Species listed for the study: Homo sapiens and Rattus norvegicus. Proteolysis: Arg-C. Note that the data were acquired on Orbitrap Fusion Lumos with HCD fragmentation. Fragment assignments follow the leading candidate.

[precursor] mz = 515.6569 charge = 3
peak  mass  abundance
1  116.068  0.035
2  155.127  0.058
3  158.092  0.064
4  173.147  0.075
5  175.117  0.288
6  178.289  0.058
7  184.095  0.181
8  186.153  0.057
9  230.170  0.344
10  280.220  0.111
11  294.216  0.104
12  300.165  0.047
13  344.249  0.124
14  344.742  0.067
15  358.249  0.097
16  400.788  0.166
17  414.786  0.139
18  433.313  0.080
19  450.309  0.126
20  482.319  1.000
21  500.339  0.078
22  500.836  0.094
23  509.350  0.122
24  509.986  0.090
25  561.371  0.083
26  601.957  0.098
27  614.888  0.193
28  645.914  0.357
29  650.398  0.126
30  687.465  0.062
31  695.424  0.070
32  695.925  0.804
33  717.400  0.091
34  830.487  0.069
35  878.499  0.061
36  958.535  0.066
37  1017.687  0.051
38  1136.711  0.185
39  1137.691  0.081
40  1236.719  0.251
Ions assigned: 175.117: y1 | 717.400: y6 | 830.487: y7 | 958.535: y8 | 294.216: b1^2 | 358.249: b2^2 | 414.786: b3^2 | 450.309: b4^2 | 500.836: b5^2 | 614.888: b6^2 | 650.398: b7^2 | 158.092: y1-NH3 | 300.165: y3-NH3 | 509.986: precursor-NH3^3 | 230.170: cleaved tag
Candidate sequences: {"[+229.1629]-K[+229.1629]QLATK[+100.0160]AAR": "90%"}
Molecular formula: C62[13C]8H123N17[15N]2O19
Calculated mass: 1543.9452 Da
Precursor error: +2.4 ppm
Backbone bonds with an ion: 8 of 8
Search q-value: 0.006
Precursor neutral mass: 1543.949 Da
Residues the ladder does not order: none